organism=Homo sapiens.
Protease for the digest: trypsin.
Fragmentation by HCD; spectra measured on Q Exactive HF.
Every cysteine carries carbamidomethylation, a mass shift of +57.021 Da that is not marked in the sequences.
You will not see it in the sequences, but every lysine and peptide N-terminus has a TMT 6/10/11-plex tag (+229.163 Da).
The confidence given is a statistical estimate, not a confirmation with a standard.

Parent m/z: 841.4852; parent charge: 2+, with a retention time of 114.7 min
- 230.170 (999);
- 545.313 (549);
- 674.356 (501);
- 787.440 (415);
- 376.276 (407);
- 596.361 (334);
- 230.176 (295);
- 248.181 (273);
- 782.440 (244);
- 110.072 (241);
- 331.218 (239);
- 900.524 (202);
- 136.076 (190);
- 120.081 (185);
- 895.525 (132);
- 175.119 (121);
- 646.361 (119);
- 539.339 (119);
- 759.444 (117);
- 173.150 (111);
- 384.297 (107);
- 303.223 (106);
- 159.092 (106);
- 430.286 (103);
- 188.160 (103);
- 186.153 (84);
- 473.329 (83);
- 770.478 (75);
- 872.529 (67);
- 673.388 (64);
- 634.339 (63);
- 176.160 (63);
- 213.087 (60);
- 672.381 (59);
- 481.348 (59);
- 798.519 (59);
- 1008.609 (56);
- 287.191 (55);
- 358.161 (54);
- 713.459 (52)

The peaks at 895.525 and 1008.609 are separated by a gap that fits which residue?
The difference is 113.084, which corresponds to leucine or isoleucine (L/I), residue mass 113.084.

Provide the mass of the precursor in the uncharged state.
1680.956 Da, the result of (m/z minus 1.00728) times 2.

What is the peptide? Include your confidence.
TVDELLWGYK
ID confidence: confident
Also possible: -

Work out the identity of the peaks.
136.076: Y immonium
159.092: W immonium
230.170: tag ion
303.223: a(1)
331.218: b(1)
358.161: int DEL
376.276: y(1)
430.286: b(2)
539.339: y(2)
545.313: b(3)
596.361: y(3)
646.361: a(4)
674.356: b(4)
759.444: a(5)
782.440: y(4)
787.440: b(5)
872.529: a(6)
895.525: y(5)
900.524: b(6)
1008.609: y(6)

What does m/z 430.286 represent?
m/z 430.286, ion b(2), the first 2 residues (TV), charge 1+.

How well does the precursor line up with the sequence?
Expected m/z 841.4819; deviation +3.9 ppm.